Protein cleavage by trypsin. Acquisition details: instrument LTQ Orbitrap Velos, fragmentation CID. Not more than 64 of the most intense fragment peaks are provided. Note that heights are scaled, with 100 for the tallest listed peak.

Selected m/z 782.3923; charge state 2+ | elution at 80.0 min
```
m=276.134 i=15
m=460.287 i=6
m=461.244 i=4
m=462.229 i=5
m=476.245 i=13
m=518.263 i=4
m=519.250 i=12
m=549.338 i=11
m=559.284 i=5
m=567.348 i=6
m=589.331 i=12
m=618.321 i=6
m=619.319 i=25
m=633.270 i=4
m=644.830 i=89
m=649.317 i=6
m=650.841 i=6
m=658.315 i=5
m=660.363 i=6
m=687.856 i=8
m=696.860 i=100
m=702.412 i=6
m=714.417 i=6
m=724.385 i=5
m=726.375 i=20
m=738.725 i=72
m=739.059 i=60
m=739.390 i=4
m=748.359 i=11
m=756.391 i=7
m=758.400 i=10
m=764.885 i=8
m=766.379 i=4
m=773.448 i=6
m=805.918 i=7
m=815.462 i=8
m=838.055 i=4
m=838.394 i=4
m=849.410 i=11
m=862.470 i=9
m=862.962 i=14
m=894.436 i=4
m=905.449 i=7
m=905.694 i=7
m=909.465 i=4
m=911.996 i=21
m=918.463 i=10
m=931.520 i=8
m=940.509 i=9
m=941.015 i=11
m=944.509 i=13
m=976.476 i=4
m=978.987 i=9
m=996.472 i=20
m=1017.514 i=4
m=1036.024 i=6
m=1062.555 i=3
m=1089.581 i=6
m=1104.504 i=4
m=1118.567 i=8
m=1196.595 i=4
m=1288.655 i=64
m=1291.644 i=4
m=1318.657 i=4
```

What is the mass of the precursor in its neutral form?
A neutral mass of 1562.770 Da follows from (m/z − 1.00728) × 2.

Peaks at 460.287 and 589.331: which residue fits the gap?
The gap equals 129.044 and corresponds to glutamate (E), which has a residue mass of 129.043.

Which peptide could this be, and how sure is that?
FQPEMSAALETLAR (99%)

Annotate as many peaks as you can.
mz,ion
276.134,b2
460.287,y4
589.331,y5
633.270,b5
644.830,y12++
702.412,y6
773.448,y7
931.520,y9
1062.555,y10
1104.504,b10
1288.655,y12